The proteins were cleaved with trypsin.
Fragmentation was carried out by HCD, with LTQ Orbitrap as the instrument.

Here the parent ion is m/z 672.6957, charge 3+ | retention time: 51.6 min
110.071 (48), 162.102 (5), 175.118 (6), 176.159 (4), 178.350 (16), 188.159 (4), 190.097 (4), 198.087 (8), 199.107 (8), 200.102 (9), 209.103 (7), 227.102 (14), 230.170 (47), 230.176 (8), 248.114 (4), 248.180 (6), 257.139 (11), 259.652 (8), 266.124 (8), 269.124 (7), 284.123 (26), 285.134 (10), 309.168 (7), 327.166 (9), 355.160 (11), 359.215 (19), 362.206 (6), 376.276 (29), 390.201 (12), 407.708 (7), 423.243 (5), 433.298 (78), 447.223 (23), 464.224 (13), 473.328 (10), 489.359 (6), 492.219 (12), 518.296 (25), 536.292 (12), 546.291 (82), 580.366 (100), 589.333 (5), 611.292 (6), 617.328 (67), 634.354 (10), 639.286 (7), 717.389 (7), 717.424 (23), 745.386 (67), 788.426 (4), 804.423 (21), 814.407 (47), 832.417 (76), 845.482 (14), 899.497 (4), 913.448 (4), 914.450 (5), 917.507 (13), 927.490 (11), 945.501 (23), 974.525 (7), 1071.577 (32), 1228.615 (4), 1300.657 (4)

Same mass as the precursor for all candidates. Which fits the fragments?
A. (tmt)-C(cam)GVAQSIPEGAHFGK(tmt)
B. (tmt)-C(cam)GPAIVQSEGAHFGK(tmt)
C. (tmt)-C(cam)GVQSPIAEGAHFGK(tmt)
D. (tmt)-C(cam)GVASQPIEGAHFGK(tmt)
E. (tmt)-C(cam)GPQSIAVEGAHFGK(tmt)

(tmt)-C(cam)GVAQSIPEGAHFGK(tmt), labeled A. b and y ions with a match: 18 for A, 11 for B, 12 for C, 14 for D and 11 for E.

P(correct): 0.99
Fragment assignments:
ion	m/z
y1	376.276
y2	433.298
y3	580.366
y4	717.424
y4^2	359.215
y6	845.482
y6^2	423.243
y7	974.525
y8	1071.577
y8^2	536.292
b1	390.201
b2	447.223
b3	546.291
b4	617.328
b5	745.386
b6	832.417
b7	945.501
b10	1228.615
b6-H2O	814.407
b7-H2O	927.490
a1	362.206
a3	518.296
a4	589.333
a5	717.389
a6	804.423
a7	917.507
internal-PE-CO	199.107
internal-AQ	200.102
internal-AH	209.103
internal-PE	227.102
internal-HF-CO	257.139
internal-GAH	266.124
internal-PEG	284.123
internal-HF	285.134
internal-PEGA	355.160
internal-PEGAH	492.219
internal-PEGAHF	639.286
immonium H	110.071
intact tag	230.170